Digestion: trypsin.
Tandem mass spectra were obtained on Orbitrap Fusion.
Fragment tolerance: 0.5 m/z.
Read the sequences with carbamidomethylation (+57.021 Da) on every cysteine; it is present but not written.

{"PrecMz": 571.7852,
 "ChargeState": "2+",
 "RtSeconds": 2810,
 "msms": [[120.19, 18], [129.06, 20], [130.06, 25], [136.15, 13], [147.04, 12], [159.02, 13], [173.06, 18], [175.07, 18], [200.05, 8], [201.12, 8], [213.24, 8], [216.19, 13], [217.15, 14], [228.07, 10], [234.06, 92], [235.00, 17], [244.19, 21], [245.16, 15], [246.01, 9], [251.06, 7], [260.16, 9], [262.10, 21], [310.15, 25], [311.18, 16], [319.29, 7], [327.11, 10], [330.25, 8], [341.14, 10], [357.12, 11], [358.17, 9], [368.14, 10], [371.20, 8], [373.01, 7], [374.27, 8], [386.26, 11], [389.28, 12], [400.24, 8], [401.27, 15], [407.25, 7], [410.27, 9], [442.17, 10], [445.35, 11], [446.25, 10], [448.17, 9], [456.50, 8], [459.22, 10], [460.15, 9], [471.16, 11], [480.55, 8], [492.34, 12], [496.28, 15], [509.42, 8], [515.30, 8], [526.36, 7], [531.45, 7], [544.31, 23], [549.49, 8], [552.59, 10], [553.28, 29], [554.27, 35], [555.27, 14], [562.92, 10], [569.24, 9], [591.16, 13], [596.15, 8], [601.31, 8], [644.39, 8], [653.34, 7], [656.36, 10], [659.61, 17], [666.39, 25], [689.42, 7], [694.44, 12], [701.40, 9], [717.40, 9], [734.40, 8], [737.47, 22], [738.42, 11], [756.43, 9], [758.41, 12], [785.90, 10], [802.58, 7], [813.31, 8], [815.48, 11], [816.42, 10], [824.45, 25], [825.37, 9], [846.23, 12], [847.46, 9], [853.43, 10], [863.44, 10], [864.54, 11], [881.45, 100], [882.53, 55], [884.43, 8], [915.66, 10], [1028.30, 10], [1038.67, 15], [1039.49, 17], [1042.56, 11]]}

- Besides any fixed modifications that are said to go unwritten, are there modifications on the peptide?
  None.

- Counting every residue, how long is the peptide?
  10 amino acid residues.

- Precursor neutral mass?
  Multiplying (m/z − 1.00728) by 2 gives a neutral mass of 1141.556 Da.

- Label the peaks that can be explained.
  147.04 [y1 +K], 310.15 [y2 +Y], 496.28 [y3 +W], 553.28 [y4 +G], 666.39 [y5 +L], 737.47 [y6 +A], 824.45 [y7 +S], 881.45 [y8 +G], 262.10 [b2 +NF], 319.29 [b3 +G], 130.06 [y1-NH3], 863.44 [y8-H2O], 244.19 [b2-H2O], 459.22 [b5-H2O], 234.06 [a2], 562.92 [precursor-H2O++], 120.19 [imm F], 136.15 [imm Y], 159.02 [imm W], 738.42 [y6 M+1], 825.37 [y7 M+1], 882.53 [y8 M+1]

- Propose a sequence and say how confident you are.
  NFGSALGWYK
ID confidence: confident

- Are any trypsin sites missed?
  No site was missed.